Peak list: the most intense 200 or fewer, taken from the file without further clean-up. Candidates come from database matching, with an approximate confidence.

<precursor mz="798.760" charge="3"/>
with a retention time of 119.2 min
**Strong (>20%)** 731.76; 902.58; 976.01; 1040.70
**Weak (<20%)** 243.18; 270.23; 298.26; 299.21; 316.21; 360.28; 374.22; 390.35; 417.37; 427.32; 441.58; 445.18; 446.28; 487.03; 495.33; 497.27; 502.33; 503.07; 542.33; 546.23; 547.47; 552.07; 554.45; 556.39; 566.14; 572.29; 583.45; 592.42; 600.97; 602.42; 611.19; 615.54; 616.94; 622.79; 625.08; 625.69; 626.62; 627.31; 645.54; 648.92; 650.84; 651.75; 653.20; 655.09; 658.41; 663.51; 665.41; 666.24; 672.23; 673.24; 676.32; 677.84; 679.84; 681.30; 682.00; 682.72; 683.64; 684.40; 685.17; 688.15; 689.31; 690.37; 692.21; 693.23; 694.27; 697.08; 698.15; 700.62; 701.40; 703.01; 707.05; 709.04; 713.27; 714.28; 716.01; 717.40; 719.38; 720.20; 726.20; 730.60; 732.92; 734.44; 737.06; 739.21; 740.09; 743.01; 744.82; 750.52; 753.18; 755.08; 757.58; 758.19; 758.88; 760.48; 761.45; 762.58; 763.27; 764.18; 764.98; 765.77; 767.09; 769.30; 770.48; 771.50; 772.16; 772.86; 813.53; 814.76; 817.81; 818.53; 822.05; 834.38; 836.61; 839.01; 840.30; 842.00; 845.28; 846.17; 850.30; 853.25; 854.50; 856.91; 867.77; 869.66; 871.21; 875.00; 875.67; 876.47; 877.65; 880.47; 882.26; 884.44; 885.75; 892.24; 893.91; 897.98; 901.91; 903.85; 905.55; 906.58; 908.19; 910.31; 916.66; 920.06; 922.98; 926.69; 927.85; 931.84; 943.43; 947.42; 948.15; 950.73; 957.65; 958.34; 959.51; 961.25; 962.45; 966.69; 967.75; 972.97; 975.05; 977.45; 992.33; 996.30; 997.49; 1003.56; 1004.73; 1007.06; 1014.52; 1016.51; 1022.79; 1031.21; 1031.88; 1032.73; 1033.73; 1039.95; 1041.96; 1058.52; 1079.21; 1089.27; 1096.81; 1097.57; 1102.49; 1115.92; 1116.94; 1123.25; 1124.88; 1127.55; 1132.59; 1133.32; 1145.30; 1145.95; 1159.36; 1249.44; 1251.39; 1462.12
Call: DSLEFNQVVIFVKSVSRANEL
Confidence in the match: 99%
Formula: C107H172N28O34
Calculated monoisotopic mass: 2393.2591 Da
Share of listed intensity explained: 44%
Backbone bonds with an ion: 8 of 20
From protein: ATP-dependent RNA helicase uap56 (uap56, O13792)
Residues: 291-311
Protein's organism: Schizosaccharomyces pombe
Order taken from the database: D1-S2, N6-V9, F11-K13, S14-R17, A18-L21
Ion assignments:
- y8, 875.67
- y11++, 625.69
- y12++, 682.00
- y16++, 901.91
- y17++, 976.01
- y18++, 1039.95
- y19++, 1096.81
- b4, 445.18
- b17++, 975.05
- y18-H2O++, 1031.21
- b3-H2O, 298.26
- y13++ or y19+++, 731.76
- b4 iso1, 446.28

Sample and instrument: Sample source (organism): Schizosaccharomyces pombe OY26. Experimental condition: strain: oy26; material: whole cell lysate; extract: in-gel digest with AspN. Protein cleavage by Asp-N. Instrument: LTQ Orbitrap Elite, CID. Fragment masses are of low resolution, good to about 0.5 m/z.